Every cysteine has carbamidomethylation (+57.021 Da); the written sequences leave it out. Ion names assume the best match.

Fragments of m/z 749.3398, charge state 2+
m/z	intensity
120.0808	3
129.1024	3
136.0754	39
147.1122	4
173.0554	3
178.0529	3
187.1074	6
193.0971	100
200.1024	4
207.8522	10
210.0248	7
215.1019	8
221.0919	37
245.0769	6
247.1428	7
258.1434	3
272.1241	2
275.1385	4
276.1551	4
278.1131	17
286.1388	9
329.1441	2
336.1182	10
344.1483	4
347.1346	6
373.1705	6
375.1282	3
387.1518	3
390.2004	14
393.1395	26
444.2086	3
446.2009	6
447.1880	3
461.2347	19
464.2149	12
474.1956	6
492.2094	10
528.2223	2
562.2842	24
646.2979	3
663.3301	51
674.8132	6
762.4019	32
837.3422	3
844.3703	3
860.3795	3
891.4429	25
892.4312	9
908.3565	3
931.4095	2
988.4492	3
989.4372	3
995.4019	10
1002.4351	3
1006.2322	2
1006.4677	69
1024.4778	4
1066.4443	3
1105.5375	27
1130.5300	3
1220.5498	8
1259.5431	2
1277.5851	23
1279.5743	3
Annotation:
| m/z | ion |
|---|---|
| 147.11 | y1 +K |
| 276.16 | y2 +E |
| 390.20 | y3 +N |
| 461.23 | y4 +A |
| 562.28 | y5 +T |
| 663.33 | y6 +T |
| 762.40 | y7 +V |
| 891.44 | y8 +E |
| 1006.47 | y9 +D |
| 1105.54 | y10 +V |
| 1277.59 | y12 +GD |
| 221.09 | b2 +GY |
| 278.11 | b3 +G |
| 393.14 | b4 +D |
| 492.21 | b5 +V |
| 129.10 | y1-H2O |
| 258.14 | y2-H2O |
| 373.17 | y3-NH3 |
| 444.21 | y4-NH3 |
| 646.30 | y6-NH3 |
| 988.45 | y9-H2O |
| 989.44 | y9-NH3 |
| 375.13 | b4-H2O |
| 474.20 | b5-H2O |
| 193.10 | a2 |
| 464.21 | a5 |
| 173.06 | int(GD) |
| 187.11 | int(DV-CO) |
| 215.10 | int(DV) |
| 245.08 | int(DE) |
| 272.12 | int(GDV) |
| 336.12 | int(YGD) |
| 387.15 | int(GDVD) |
| 136.08 | imm Y |
Top hit: GYGDVDEVTTANEK 99%
Error: +1.3 ppm | Share of listed intensity explained: 81% | Bond coverage: 12 of 13 | Protein match: 4-hydroxy-3-methylbut-2-enyl diphosphate reductase (ispH, A0A9R0P5P7) | Location: 306-319 | Taxon: Amycolatopsis mediterranei

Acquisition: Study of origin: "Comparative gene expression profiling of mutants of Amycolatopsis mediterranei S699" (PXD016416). The sample was prepared from Amycolatopsis mediterranei S699. Conditions of this sample: material: cells. Protein digestion was performed with trypsin. Instrument for these spectra: Q Exactive.